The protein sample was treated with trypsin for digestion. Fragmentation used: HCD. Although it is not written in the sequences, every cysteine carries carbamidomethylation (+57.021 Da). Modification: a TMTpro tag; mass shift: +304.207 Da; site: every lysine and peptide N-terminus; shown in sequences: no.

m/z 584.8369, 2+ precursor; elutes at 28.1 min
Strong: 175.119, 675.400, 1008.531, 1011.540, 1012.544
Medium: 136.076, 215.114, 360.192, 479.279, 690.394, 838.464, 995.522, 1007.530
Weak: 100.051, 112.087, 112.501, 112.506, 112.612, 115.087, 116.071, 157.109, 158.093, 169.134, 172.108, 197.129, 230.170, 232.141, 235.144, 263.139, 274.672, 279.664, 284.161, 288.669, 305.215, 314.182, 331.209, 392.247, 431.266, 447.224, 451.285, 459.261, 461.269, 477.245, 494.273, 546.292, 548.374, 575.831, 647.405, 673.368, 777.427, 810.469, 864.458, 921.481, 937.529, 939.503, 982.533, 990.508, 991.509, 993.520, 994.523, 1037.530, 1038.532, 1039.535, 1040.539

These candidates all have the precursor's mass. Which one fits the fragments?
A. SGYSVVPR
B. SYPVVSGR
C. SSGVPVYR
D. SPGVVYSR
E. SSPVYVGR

Best fit: E
Looking at matched b and y ions, we get 3 for A, 5 for B, 5 for C, 3 for D and 11 for E.

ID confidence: 99%
Interpreted peaks: 112.09 immonium R-NH3 | 136.08 immonium Y | 157.11 y1-H2O | 158.09 y1-NH3 | 175.12 y1 | 215.11 y2-NH3 | 232.14 y2 | 284.16 internal SPV | 305.22 whole tag | 314.18 y3-NH3 | 331.21 y3 | 360.19 internal PVY | 392.25 b1 | 447.22 internal SPVY | 451.29 a2 | 459.26 internal PVYV | 461.27 b2-H2O | 477.25 y4-NH3 | 479.28 b2 | 494.27 y4 | 575.83 prec-H2O^2 | 647.41 a4 | 673.37 y6-NH3 | 675.40 b4 | 690.39 y6 | 777.43 y7 | 810.47 a5 | 838.46 b5 | 937.53 b6